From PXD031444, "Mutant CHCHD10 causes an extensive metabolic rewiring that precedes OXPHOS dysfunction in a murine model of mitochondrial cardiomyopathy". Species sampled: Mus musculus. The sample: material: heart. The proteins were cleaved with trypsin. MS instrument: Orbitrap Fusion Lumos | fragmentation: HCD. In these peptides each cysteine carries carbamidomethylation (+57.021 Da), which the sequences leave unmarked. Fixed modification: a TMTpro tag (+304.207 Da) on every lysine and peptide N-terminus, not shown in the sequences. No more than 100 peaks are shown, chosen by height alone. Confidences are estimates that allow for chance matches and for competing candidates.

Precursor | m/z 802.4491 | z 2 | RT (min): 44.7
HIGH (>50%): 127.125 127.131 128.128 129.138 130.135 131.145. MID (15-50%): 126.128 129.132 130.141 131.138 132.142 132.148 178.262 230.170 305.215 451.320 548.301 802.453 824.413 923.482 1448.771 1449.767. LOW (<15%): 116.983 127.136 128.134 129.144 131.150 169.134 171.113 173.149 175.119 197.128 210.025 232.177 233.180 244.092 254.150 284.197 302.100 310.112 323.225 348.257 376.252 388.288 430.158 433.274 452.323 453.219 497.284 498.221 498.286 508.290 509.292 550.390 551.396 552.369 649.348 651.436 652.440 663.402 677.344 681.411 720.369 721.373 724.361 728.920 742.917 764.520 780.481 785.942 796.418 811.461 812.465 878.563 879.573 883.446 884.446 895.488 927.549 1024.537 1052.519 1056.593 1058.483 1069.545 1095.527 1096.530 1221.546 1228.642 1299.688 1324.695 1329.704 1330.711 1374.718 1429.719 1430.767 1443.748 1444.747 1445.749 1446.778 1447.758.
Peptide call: AGDEFVEKT
Estimated probability: 99%
Modifications: only the fixed ones
Chemical formula: C59[13C]14H116N12[15N]4O23
Calculated monoisotopic mass: 1602.8750 Da
Matched intensity: 69%
Backbone bonds with an ion: 8 of 8
Protein match: Hydroxyacyl-coenzyme A dehydrogenase, mitochondrial (Hadh, Q61425)
Location: 88-96
Organism: Mus musculus
Peptide ends: one end was not made by the enzyme
Stretches of unproven order: none
Interpreted peaks: 127.13 = reporter, 127.13 = reporter, 131.15 = reporter, 129.14 = reporter, 130.14 = reporter, 128.13 = reporter, 131.14 = reporter, 132.15 = reporter, 130.14 = reporter, 132.14 = reporter, 129.13 = reporter, 126.13 = reporter, 824.41 = b5, 548.30 = b3, 923.48 = b6, 305.22 = cleaved tag, 1052.52 = b7, 677.34 = b4, 552.37 = y2, 376.25 = b1, 681.41 = y3, 1056.59 = y6, 742.92 = b8++, 796.42 = a5, 927.55 = y5, 780.48 = y4, 348.26 = a1, 1228.64 = y8, 433.27 = b2, 663.40 = y3-H2O, 895.49 = a6, 128.13 = reporter, 131.15 = reporter, 129.14 = reporter, 302.10 = internal GDE, 649.35 = a4, 127.14 = reporter